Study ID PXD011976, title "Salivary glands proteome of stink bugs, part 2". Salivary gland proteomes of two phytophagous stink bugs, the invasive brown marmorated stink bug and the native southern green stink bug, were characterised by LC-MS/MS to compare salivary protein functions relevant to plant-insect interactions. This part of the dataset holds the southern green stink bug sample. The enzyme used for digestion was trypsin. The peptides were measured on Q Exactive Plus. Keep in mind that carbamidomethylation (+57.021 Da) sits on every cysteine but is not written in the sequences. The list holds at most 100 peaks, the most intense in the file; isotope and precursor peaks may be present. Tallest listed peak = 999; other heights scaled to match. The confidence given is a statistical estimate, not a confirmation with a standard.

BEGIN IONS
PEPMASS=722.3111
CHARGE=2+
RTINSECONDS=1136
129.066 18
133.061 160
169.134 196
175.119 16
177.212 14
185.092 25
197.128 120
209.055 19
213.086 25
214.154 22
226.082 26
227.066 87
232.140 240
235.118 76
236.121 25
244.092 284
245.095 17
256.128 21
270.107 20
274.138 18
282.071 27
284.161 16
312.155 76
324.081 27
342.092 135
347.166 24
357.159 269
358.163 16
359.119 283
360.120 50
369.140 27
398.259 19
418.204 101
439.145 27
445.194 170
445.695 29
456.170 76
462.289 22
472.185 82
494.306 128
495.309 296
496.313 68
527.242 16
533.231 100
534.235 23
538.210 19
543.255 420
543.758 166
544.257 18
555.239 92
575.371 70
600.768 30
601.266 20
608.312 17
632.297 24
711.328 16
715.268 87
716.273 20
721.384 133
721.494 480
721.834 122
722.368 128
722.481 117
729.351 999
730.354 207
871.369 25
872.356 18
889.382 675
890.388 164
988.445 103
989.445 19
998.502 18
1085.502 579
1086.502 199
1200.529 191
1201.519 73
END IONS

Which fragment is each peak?
169.134 (internal-PV-28) | 175.119 (y1) | 185.092 (internal-DP-28) | 197.128 (internal-PV) | 213.086 (internal-DP) | 226.082 (b2-18) | 227.066 (b2-17) | 232.140 (y2) | 244.092 (b2) | 245.095 (b2 isotope) | 312.155 (internal-DPV) | 342.092 (b3-17) | 347.166 (y3) | 357.159 (internal-PVC) | 358.163 (internal-PVC isotope) | 359.119 (b3) | 360.120 (b3 isotope) | 418.204 (y4) | 439.145 (b4-17) | 445.194 (y8^2+) | 445.695 (y8^2+ isotope) | 456.170 (b4) | 472.185 (internal-DPVC) | 527.242 (a5) | 533.231 (y5) | 534.235 (y5 isotope) | 538.210 (b5-17) | 543.255 (y10^2+) | 543.758 (y10^2+ isotope) | 544.257 (y10^2+ 2nd isotope) | 555.239 (b5) | 600.768 (y11^2+) | 601.266 (y11^2+ isotope) | 632.297 (y6) | 715.268 (b6) | 716.273 (b6 isotope) | 729.351 (y7) | 730.354 (y7 isotope) | 871.369 (y8-18) | 872.356 (y8-17) | 889.382 (y8) | 890.388 (y8 isotope) | 988.445 (y9) | 989.445 (y9 isotope) | 1085.502 (y10) | 1086.502 (y10 isotope) | 1200.529 (y11)

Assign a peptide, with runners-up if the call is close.
DQDPVCPVDADGR
Probability: 99%

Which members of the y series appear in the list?
y1, y2, y3, y4, y5, y6, y7, y8, y9, y10 and y11.

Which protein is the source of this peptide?
Isoleucine--tRNA ligase, cytoplasmic (NEZAVI_LOCUS10695, A0A9P0HGT8), residues 353 to 365.

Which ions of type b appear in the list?
b2, b3, b4, b5 and b6.

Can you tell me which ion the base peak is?
m/z 729.351 represents y7, namely the last 7 residues (PVDADGR), charge 1+.